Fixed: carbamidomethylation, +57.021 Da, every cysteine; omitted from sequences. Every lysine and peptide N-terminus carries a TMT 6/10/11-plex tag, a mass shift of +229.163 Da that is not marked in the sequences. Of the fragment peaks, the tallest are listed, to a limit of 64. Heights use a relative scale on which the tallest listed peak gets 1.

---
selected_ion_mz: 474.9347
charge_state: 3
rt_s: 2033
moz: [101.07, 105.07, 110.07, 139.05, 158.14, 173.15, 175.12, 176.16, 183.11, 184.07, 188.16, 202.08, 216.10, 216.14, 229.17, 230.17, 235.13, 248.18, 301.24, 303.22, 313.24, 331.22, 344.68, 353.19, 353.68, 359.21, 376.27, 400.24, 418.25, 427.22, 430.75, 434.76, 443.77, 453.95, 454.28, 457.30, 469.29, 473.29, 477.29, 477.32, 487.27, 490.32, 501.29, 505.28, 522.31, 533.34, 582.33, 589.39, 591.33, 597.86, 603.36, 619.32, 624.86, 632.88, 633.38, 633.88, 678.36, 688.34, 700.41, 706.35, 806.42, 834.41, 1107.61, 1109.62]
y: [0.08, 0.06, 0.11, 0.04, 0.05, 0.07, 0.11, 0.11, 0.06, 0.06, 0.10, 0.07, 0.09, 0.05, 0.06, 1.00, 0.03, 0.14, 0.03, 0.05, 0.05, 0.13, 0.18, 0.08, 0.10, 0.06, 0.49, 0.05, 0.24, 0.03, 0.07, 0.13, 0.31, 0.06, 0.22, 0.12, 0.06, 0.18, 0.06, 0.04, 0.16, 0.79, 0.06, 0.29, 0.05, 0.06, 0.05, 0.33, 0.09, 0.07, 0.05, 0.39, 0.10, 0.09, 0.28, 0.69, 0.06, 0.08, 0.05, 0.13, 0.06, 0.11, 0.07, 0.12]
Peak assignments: 376.27 is y1 +K, 490.32 is y2 +N, 589.39 is y3 +V, 331.22 is b1 +T, 418.25 is b2 +S, 505.28 is b3 +S, 619.32 is b4 +N, 706.35 is b5 +S, 834.41 is b6 +Q, 473.29 is y2-NH3, 700.41 is y4-NH3, 400.24 is b2-H2O, 487.27 is b3-H2O, 688.34 is b5-H2O, 303.22 is a1, 477.29 is a3, 591.33 is a4, 678.36 is a5, 806.42 is a6, 101.07 is Q immonium, 230.17 is intact tag
Proposed sequence: TSSNSQVNK, firm, 99%
PTMs: only the fixed ones
Molecular formula: C53[13C]8H105N15[15N]2O21
Monoisotopic mass: 1421.7880 Da
Mass error: -4.0 ppm
Intensity explained: 52%
Backbone bonds with an ion: 8 of 8
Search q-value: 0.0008
Protein's organism: Mus musculus
Measured neutral mass: 1421.782 Da

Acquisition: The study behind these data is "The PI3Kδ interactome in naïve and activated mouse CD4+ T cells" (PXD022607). Sample origin: Mus musculus. Sample details: material: CD4+ T cell blasts; extract: streptavidin affinity purification; mixed: p110δ-AviTag vs control pull-down, unstimulated vs TCR-stimulated. Digestion protease: trypsin. Acquired on Q Exactive Plus with HCD.